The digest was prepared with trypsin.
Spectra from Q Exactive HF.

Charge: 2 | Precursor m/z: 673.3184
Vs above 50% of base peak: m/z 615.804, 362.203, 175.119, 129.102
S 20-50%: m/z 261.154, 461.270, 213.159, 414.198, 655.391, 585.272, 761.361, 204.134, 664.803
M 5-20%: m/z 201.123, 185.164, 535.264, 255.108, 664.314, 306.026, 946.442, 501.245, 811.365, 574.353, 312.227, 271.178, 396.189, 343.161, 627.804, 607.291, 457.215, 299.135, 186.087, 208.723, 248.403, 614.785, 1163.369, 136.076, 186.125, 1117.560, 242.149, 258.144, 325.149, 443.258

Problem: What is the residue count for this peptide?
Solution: Residue count: 11.

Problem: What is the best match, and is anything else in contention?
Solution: DRQGQPESC[+57.0215]LR
ID confidence: firm, 99%

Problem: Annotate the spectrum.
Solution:
175.119,y1 +R
535.264,y4 +SC[+57.0215]L
664.314,y5 +E
761.361,y6 +P
946.442,y8 +GQ
615.804,y10²⁺ +RQ
457.215,b4
585.272,b5 +Q
811.365,b7 +PE
271.178,y2-NH3
607.291,y10-NH3²⁺
255.108,b2-NH3
664.803,precursor-NH3²⁺

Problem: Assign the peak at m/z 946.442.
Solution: The ion observed at m/z 946.442 is y8. It represents the last 8 residues (GQPESCLR), charge 1+.

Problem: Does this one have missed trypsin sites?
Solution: Number missed: 1, directly after R2.

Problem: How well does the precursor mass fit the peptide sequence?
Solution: Compared with the calculated m/z (673.3175), the error amounts to +1.3 ppm.